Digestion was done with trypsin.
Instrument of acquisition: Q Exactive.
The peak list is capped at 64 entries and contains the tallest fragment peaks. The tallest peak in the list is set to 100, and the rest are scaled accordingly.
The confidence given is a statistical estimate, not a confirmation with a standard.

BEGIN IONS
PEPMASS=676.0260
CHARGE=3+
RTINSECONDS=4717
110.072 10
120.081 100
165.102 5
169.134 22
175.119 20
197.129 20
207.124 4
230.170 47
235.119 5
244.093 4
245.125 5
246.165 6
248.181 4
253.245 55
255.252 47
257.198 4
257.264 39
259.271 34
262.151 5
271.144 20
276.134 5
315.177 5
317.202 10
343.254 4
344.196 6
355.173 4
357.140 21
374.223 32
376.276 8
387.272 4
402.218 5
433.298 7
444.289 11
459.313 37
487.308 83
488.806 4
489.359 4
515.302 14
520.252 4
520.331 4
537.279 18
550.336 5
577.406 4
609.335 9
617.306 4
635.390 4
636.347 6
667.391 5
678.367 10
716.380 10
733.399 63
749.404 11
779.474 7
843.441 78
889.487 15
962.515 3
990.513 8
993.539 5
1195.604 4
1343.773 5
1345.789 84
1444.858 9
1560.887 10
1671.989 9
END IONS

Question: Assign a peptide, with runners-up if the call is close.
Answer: [TMT6plex]-SGIPSGDFFGVPVFQSR (confident)

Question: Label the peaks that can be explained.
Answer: y1 175.12; y2 262.15; y4 537.28; y5 636.35; y6 733.40; y8 889.49; b1 317.20; b2 374.22; b3 487.31; b7 843.44; b8 990.51; y2-NH3 245.13; y4-NH3 520.25; a3 459.31; a8 962.52; internal VP-CO 169.13; internal VP 197.13; internal FQ 276.13; internal PVF 344.20; internal PSGD 357.14; imm F 120.08; whole tag 230.17

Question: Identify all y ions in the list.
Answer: y1, y2, y4, y5, y6 and y8.

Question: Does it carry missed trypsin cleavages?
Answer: No.

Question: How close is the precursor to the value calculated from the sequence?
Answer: Error in ppm: +1.9 (calculated m/z 676.0247).

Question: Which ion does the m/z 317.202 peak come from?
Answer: For m/z 317.202, the assignment is b1: the first residue (S), charge 1+.